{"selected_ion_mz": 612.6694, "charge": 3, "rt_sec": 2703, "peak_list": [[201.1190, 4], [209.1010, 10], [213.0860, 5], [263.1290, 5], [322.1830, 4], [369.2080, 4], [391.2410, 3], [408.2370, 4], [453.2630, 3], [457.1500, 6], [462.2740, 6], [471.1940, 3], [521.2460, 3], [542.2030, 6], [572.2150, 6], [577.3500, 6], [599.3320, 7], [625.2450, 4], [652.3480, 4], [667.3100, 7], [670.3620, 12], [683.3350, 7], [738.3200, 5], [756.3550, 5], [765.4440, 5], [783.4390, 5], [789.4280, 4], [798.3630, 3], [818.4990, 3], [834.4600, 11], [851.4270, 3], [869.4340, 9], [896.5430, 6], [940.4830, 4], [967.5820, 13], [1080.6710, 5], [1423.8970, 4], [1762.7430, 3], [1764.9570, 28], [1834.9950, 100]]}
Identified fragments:
ion	m/z
y16	1764.9570
y9	967.5820
y6	670.3620
y15^2	834.4600
b8	869.4340
y5	599.3320
y4	462.2740
internal PDEET	572.2150
b5	542.2030
y8	896.5430
b7	756.3550
b7-18	738.3200
y10	1080.6710
y7	783.4390
b6-18	625.2450
b9	940.4830
internal AHAK	408.2370
y3	391.2410
b8-18	851.4270
Top hit: APDEETLIALLAHAKML - 0.99
Mods: none; Chemical formula: C82H138N20O25S; Calculated monoisotopic mass: 1834.9863 Da; Backbone bonds with an ion: 11 of 16; From protein: Peptidyl-tRNA hydrolase 2, mitochondrial (PTRH2, Q9Y3E5); Organism: Homo sapiens; Neutral mass: 1834.986 Da

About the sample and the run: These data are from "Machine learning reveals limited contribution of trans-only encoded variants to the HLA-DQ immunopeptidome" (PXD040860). The sample was prepared from Homo sapiens. Recorded for this sample: run type: fraction series; strain: IHW09013; material: HLA-homozygous B lymphoblastoid cells; medium: RPMI with 15% fetal bovine serum and sodium pyruvate; extract: HLA-DQ-bound peptides (SPVL3 antibody affinity eluate); fraction: RP-HPLC fraction 28. The peptides under study were measured in the absence of a protease digestion step. The instrument was TripleTOF 5600.